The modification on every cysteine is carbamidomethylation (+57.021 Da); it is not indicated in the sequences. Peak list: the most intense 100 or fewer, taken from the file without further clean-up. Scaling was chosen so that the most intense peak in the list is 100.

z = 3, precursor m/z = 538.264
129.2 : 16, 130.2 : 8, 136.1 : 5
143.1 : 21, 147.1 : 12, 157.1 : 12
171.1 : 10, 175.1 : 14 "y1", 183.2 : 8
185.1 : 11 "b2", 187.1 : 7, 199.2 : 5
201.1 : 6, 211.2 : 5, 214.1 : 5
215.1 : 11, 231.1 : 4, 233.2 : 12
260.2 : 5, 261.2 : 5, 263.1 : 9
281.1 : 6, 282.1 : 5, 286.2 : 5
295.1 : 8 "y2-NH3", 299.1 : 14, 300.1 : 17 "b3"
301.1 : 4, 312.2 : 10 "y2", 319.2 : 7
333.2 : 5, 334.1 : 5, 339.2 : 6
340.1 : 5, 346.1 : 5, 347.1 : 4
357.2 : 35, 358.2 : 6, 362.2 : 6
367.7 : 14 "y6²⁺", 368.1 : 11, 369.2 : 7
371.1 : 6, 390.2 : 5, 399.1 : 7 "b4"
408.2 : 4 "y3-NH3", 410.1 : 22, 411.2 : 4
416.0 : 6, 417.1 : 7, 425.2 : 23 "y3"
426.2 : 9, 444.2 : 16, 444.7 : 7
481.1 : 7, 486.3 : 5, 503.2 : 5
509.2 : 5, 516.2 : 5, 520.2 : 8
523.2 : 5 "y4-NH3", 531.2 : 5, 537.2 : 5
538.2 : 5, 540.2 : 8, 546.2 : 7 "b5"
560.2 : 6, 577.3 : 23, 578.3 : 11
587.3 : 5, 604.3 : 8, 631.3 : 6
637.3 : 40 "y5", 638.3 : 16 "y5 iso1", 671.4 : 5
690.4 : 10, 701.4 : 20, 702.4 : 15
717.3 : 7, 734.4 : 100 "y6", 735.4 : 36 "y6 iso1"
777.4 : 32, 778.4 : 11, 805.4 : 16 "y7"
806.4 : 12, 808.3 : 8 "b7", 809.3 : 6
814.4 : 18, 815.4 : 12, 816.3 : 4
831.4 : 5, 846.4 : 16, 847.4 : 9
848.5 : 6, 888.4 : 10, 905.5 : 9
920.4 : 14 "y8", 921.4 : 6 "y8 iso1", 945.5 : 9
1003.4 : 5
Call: IADVFM(+15.99)DAPPDIHR, 99%
Chemical formula: C71H109N19O22S; Calculated monoisotopic mass: 1611.7715 Da; Backbone bonds with an ion: 11 of 13; Protein match: Patatin (Tery_1796, Q114L9); Location: 257-270; Taxon: Trichodesmium erythraeum; Measured neutral mass: 1611.770 Da; Stretches of unproven order: I1-A2, P10-D11

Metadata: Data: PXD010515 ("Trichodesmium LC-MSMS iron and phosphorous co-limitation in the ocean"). The sample analysed here came from Trichodesmium erythraeum IMS101. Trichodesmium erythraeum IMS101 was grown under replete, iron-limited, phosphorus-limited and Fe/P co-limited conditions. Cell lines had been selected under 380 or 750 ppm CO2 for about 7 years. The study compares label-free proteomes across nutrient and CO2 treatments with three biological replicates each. Sample conditions: strain: IMS101. The proteins underwent trypsin digestion. Tandem mass spectra were obtained on Orbitrap Fusion. Fragments were measured at unit resolution, so match them within 0.5 m/z.